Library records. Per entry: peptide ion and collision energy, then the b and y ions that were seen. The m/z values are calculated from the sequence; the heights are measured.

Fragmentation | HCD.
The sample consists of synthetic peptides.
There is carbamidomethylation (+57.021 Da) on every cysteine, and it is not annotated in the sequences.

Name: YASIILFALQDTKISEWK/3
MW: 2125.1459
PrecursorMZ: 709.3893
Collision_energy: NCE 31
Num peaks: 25
147.113 215 y1
235.108 994 b2
322.140 580 b3
333.192 635 y2
435.224 114 b4
462.235 27 y3
548.308 41 b5
549.267 319 y4
567.793 42 y9++
624.335 242 y10++
659.854 449 y11++
662.351 198 y5
733.388 881 y12++
789.930 835 y13++
790.446 999 y6
846.472 779 y14++
891.493 268 y7
903.014 162 y15++
946.530 564 y16++
982.049 137 y17++
1006.520 335 y8
1134.579 430 y9
1247.663 353 y10
1318.700 333 y11
1465.769 183 y12

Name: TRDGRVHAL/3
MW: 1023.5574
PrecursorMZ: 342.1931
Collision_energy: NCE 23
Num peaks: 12
132.102 121 y1
203.139 113 y2
258.156 28 b2
293.656 35 b5++
326.698 154 y6++
343.191 27 b6++
373.183 147 b3
384.212 48 y7++
411.720 999 b7++
447.239 412 b8++
652.389 9 y6
685.374 9 b6

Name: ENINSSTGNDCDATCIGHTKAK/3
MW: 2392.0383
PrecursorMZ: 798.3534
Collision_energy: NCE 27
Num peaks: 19
218.150 68 y2
244.093 635 b2
357.177 119 b3
447.293 94 y4
584.352 76 y5
641.373 254 y6
681.319 135 y12++
738.832 90 y13++
795.854 142 y14++
824.364 545 y15++
874.888 604 y16++
914.488 82 y8
918.404 576 y17++
961.920 594 y18++
1015.535 137 y9
1018.942 999 y19++
1075.484 225 y20++
1086.572 109 y10
1361.630 58 y12